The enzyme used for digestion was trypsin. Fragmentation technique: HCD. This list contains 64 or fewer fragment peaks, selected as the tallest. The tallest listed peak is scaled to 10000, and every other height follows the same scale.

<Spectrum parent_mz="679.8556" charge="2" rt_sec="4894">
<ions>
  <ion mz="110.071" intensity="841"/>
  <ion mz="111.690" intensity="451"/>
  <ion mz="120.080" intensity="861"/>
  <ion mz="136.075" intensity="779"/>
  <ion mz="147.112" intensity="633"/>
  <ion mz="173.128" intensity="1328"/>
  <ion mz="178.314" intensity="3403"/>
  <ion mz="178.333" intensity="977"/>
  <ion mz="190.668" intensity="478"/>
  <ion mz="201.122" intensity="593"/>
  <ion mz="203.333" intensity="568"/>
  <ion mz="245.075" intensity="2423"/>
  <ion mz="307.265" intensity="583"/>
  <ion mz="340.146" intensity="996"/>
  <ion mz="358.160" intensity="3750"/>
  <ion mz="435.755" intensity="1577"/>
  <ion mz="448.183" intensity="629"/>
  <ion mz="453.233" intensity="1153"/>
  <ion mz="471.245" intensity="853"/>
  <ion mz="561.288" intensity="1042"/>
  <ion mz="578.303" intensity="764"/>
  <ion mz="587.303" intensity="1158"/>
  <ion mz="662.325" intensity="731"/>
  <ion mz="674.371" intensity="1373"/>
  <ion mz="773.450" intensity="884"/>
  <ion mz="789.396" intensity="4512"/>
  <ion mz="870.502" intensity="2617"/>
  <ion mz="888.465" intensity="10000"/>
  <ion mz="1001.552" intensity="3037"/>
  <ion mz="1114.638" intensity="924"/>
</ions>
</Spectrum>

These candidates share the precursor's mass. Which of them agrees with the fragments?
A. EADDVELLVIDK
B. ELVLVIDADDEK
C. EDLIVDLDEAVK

Best fit: C

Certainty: 0.99
Identified fragments: 147.112 (y1), 245.075 (b2), 340.146 (b3-H2O), 358.160 (b3), 453.233 (b4-H2O), 471.245 (b4), 561.288 (y5), 674.371 (y6), 789.396 (y7), 888.465 (y8), 1001.552 (y9), 1114.638 (y10)